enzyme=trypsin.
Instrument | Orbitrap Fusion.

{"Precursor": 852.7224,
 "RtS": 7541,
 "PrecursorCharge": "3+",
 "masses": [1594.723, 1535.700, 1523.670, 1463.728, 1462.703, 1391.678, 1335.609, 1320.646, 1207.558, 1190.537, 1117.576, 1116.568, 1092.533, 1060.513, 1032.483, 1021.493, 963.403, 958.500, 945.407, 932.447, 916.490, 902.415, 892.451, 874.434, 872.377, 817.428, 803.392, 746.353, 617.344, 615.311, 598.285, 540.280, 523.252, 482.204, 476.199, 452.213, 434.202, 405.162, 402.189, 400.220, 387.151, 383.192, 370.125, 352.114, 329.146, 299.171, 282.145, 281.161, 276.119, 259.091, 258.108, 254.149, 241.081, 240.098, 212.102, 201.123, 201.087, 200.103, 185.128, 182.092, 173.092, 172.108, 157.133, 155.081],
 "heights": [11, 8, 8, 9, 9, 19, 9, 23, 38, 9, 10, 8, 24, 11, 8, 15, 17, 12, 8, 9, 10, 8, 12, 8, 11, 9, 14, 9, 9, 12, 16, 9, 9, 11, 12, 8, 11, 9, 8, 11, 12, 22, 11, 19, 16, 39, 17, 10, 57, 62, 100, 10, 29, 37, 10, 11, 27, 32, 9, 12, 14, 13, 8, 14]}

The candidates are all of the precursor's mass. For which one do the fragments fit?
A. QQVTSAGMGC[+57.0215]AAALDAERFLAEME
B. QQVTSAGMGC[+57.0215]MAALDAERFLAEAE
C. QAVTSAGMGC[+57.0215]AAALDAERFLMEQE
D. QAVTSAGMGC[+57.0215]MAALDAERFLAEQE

Candidate D.

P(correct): 0.99
Peak identities: y2 (276.119); y3 (405.162); y4 (476.199); y7 (892.451); y8 (1021.493); y9 (1092.533); y10 (1207.558); y11 (1320.646); y12 (1391.678); b2 (200.103); b3 (299.171); b4 (400.220); b7 (615.311); b8 (746.353); b10 (963.403); y2-H2O (258.108); y2-NH3 (259.091); y3-H2O (387.151); y7-H2O (874.434); y10-NH3 (1190.537); b2-H2O (182.092); b3-H2O (281.161); b3-NH3 (282.145); b4-NH3 (383.192); b6-H2O (540.280); b7-NH3 (598.285); a2 (172.108); internal-AL-CO (157.133); internal-AE-CO (173.092); internal-AL (185.128); internal-AE (201.087); internal-VT (201.123); internal-AEQ (329.146)